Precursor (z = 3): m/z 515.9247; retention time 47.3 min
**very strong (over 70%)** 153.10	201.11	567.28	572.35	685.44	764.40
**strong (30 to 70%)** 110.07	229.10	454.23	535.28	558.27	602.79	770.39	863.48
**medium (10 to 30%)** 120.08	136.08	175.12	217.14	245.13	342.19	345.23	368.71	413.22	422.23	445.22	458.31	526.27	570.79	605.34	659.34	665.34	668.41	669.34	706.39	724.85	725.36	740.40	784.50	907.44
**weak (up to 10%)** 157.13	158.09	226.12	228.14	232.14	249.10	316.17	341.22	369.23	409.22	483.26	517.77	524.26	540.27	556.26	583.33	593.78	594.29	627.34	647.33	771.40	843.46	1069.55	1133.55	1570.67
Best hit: PMLAPEHTLM(ox)SFR
Confidence in the match: firm
Next best: none close
Molecular formula: C68H108N18O19S2 | Calculated mass: 1544.7480 Da | Error: +2.8 ppm | Share of listed intensity explained: 54% | Cleavages seen: 10 of 12 | Protein: Glycerophosphodiester phosphodiesterase domain-containing protein 5 (GDPD5, Q8WTR4) | Protein positions: 237-249 | Protein's organism: Homo sapiens | Order not shown by the fragments: P5-E6, S11-F12
Peaks accounted for:
110.07,immonium H
120.08,immonium F
158.09,y1-NH3+
175.12,y1+
201.11,a2+
217.14,int(ML-CO)
229.10,b2+
245.13,int(ML)
316.17,int(MLA)
342.19,b3+
409.22,y3+
413.22,b4+
422.23,y7-CH4SO++
445.22,y7-H2O++
454.23,y7++
535.28,y9-CH4SO++
556.26,y4+
558.27,y9-H2O++
567.28,y9++
570.79,y10-CH4SO++
602.79,y10++
605.34,y5-CH4SO+
627.34,y11-CH4SO++
659.34,y11++
669.34,y5+
706.39,y6-CH4SO+
724.85,y12++
725.36,y12++ 13C
770.39,y6+
907.44,y7+
1069.55,y9-CH4SO+
1133.55,y9+

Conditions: Species of origin: Homo sapiens. For these spectra the fragmentation method was HCD.